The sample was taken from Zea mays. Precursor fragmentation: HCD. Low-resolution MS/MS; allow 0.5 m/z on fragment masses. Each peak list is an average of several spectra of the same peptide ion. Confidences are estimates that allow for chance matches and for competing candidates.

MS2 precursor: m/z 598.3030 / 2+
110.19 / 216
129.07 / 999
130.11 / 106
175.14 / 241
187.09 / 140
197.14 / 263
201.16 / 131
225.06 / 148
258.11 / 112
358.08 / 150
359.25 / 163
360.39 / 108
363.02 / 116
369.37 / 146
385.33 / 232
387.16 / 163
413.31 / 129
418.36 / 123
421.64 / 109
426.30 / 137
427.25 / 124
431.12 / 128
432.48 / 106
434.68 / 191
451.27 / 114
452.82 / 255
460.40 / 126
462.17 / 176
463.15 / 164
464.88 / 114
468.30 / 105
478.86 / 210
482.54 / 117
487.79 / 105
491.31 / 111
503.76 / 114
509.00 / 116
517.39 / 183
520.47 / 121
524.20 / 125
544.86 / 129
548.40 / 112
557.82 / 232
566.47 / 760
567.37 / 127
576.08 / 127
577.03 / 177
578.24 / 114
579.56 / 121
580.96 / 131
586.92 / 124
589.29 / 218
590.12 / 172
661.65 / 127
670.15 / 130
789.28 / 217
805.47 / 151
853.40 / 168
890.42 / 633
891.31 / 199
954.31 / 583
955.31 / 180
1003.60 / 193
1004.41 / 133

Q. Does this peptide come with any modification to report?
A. Affirmative: oxidation on M5.

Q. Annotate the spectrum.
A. y1 at 175.14 | b2-NH3 at 225.06 | y3 at 363.02 | y4 at 462.17 | y5 at 577.03 | precursor-H2O^2+ at 589.29 | y7 at 853.40 | y8 at 954.31 | y8 iso1 at 955.31

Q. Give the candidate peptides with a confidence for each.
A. KITEM[Oxidation]DVTSR, probability 99%

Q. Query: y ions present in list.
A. y1, y3, y4, y5, y7 and y8.

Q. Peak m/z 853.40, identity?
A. The annotation at m/z 853.40 is y7, which stands for the last 7 residues (EMDVTSR), charge 1+.